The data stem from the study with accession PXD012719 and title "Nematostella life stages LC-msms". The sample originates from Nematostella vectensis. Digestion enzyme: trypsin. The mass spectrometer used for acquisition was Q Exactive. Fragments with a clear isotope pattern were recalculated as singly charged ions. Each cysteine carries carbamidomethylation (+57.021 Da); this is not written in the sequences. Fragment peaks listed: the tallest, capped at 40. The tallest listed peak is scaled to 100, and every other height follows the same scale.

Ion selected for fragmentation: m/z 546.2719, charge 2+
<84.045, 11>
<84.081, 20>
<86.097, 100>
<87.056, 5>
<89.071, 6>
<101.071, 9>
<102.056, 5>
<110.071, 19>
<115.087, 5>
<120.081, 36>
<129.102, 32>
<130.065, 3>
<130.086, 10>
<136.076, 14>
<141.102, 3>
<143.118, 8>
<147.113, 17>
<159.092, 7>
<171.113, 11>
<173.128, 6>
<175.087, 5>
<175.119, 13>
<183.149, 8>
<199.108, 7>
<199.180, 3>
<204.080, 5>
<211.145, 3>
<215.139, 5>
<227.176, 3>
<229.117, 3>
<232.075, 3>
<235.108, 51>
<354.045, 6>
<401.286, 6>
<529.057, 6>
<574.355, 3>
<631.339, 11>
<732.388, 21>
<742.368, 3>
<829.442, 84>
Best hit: DFPTDDLLR
Estimated probability: 98%
Modifications: none | Calculated monoisotopic mass: 1090.5295 Da | Precursor error: -0.2 ppm | Intensity explained: 61% | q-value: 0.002 | Organism: Nematostella vectensis | Measured neutral mass: 1090.529 Da | Order taken from the database: D1-F2
Peak labels:
m/z 86.097: imm. L/I
m/z 120.081: imm. F
m/z 171.113: internal PT-CO
m/z 175.119: y1
m/z 199.108: internal PT
m/z 199.180: internal LL-CO
m/z 227.176: internal LL
m/z 229.117: internal DL
m/z 235.108: a2
m/z 401.286: y3
m/z 631.339: y5
m/z 732.388: y6
m/z 829.442: y7